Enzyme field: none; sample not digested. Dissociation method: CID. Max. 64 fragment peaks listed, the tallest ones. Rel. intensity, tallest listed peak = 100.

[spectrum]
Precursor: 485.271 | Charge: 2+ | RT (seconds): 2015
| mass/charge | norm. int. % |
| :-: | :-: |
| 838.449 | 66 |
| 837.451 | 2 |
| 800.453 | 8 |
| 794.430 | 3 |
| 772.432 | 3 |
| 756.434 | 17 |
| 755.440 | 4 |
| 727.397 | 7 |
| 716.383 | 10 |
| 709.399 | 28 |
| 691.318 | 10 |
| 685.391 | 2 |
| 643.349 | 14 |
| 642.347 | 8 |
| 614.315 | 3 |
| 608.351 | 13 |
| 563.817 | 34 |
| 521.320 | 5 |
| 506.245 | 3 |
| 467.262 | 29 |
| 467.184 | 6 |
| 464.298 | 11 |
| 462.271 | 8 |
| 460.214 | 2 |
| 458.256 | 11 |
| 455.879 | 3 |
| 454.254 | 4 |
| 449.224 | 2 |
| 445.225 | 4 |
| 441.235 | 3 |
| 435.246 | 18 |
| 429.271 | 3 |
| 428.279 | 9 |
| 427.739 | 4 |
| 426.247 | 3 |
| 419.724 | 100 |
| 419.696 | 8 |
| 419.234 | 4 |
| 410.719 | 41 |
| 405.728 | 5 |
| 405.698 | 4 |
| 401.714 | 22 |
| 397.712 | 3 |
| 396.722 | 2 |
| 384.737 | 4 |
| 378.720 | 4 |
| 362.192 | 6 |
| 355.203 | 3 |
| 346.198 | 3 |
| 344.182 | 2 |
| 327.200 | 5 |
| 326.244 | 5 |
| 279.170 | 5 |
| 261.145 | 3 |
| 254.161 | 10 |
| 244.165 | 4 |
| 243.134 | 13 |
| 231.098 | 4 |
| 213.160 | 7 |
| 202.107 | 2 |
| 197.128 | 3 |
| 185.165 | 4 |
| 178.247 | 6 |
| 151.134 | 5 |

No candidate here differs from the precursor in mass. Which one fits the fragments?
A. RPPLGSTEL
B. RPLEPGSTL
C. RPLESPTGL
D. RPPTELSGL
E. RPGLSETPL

Choose A, RPPLGSTEL. A count of matched b and y ions gives 13 for A, 4 for B, 4 for C, 4 for D and 4 for E.

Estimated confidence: 0.99
Annotation: 261.145 -> y2+, 362.192 -> y3+, 449.224 -> y4+, 506.245 -> y5+, 716.383 -> y7+, 254.161 -> b2+, 464.298 -> b4+, 521.320 -> b5+, 608.351 -> b6+, 709.399 -> b7+, 355.203 -> b7++, 838.449 -> b8+, 419.724 -> b8++, 243.134 -> y2-H2O+, 344.182 -> y3-H2O+, 346.198 -> b7-H2O++, 410.719 -> b8-H2O++, 231.098 -> internal TE